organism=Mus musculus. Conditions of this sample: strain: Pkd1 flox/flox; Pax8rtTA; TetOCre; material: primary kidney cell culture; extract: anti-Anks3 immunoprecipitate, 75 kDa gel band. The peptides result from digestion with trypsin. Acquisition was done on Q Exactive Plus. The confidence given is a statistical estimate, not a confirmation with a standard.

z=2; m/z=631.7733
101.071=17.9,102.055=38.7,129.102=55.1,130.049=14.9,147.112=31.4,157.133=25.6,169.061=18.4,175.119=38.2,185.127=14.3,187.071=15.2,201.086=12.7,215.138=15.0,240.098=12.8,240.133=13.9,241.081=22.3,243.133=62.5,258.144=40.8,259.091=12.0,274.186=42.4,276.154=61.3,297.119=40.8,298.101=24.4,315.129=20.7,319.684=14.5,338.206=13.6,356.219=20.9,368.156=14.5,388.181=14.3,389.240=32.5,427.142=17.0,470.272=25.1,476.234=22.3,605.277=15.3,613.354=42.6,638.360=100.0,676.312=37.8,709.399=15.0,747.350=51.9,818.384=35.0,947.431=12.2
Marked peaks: {"147.112": "y1", "276.154": "y2", "476.234": "y4", "605.277": "y5", "676.312": "y6", "747.350": "y7", "818.384": "y8", "947.431": "y9", "187.071": "b2", "129.102": "y1-18", "258.144": "y2-18", "169.061": "b2-18", "298.101": "b3-18", "427.142": "b4-18", "102.055": "a1"}
Call: EGEEAAAEAEEK, 99%
Mods: none
Chemical formula: C50H79N13O25
Theoretical neutral mass: 1261.5310 Da
Precursor mass error: +0.8 ppm
Share of listed intensity explained: 42%
Neutral mass: 1261.532 Da
Order not fixed by the main ion series: E1-G2, A9-E10